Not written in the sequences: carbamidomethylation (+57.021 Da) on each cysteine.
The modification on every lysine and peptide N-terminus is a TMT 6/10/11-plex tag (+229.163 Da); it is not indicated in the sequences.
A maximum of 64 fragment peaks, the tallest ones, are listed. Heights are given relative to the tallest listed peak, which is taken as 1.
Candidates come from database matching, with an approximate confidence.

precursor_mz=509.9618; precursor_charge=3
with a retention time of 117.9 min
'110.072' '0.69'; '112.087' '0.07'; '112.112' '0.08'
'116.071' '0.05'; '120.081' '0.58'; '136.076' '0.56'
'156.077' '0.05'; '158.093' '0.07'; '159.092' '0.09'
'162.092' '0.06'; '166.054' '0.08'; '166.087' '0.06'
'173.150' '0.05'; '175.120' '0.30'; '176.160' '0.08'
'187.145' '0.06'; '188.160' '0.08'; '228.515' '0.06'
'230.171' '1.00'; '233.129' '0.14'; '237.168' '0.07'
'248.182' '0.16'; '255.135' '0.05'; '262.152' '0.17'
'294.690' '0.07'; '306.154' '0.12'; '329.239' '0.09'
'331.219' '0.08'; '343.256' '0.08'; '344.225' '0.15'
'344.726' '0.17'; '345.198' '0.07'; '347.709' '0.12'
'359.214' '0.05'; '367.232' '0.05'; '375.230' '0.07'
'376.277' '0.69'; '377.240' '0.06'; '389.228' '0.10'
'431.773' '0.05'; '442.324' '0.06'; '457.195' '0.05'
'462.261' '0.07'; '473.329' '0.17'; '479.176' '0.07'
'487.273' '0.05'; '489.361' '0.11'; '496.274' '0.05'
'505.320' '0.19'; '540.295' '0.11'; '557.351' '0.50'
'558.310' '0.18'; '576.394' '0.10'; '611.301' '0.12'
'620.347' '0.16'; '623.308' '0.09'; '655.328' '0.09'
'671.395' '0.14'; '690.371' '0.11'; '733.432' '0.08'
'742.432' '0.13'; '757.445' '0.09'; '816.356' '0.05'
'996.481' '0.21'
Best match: VIDHTLDEK - confident
Mods: only the fixed ones
Theoretical neutral mass: 1526.8710 Da
Error: -4.9 ppm
Matched intensity: 38%
Protein match: Succinate dehydrogenase [ubiquinone] flavoprotein subunit, mitochondrial (SDH1, Q00711)
Residues: 620-628
Organism: Saccharomyces cerevisiae
Precursor neutral mass: 1526.864 Da
Residues whose order the peaks leave open: none
Labelled peaks: 110.07 Imm-H; 230.17 intact tag; 329.24 b1; 347.71 b4++; 376.28 y1; 389.23 b5-H2O++; 442.32 b2; 505.32 y2; 557.35 b3; 620.35 y3; 733.43 y4

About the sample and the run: Species sampled: Saccharomyces cerevisiae. Digestion of the proteins employed trypsin. Mass spectrometer used: Q Exactive.